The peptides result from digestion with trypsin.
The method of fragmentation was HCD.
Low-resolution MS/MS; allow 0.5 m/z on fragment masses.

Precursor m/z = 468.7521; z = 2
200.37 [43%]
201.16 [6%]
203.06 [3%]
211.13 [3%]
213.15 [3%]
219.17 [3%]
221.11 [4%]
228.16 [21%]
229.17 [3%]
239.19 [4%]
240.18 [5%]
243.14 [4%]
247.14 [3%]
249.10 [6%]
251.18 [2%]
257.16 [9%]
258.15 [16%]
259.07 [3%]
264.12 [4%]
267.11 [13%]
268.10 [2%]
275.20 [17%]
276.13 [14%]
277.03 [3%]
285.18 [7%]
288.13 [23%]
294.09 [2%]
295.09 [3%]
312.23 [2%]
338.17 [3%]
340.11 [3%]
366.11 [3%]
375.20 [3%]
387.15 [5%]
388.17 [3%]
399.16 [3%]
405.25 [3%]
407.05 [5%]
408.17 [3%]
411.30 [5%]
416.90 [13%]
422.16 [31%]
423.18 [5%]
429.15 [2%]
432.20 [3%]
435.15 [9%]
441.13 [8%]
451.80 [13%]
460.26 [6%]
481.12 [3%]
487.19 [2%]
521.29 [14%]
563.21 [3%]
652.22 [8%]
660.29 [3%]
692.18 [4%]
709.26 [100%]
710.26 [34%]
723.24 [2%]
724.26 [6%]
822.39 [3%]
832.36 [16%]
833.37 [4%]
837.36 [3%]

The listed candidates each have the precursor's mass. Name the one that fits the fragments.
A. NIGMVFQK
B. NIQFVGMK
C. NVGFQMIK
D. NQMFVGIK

Choice A (NIGMVFQK). Counting the matched b and y ions gives 9 for A, 4 for B, 3 for C and 5 for D.

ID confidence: 99%
Identified fragments:
y2: 275.20
y3: 422.16
y4: 521.29
y5: 652.22
y6: 709.26
y7: 822.39
b2: 228.16
b3: 285.18
y2-NH3: 258.15
y3-NH3: 405.25
b2-NH3: 211.13
b3-H2O: 267.11
b4-NH3: 399.16
a3 or y2-H2O: 257.16
y3 13C: 423.18
y6 13C: 710.26